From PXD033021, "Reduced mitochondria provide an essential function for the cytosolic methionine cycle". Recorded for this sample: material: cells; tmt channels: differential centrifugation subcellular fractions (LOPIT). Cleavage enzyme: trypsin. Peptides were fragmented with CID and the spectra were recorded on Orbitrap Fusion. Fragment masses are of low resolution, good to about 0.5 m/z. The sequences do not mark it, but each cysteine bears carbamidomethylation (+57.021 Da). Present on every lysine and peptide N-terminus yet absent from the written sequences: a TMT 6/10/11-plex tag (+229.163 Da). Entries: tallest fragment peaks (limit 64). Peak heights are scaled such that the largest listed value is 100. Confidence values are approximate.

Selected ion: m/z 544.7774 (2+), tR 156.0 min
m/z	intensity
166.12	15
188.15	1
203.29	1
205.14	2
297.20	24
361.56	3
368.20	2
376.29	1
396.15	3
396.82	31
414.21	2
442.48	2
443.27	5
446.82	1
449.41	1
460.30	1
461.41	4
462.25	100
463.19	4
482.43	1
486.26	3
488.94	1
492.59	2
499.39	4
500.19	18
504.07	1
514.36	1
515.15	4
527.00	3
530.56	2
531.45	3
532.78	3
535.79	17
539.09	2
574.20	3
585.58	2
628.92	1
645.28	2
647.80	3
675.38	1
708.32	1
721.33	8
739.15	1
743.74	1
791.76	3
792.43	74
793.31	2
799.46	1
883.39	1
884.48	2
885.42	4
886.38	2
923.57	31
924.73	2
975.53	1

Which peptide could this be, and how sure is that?
IACFAMF
Match probability: 98%
Also possible: none

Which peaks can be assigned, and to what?
y1	166.12
y2	297.20
b2-H2O	396.15
y4	515.15
prec-H2O++	535.79
b3	574.20
b4	721.33
b5	792.43
b5 13C	793.31
b6	923.57
b6 13C	924.73

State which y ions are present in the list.
y1, y2 and y4.

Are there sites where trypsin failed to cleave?
No missed cleavages.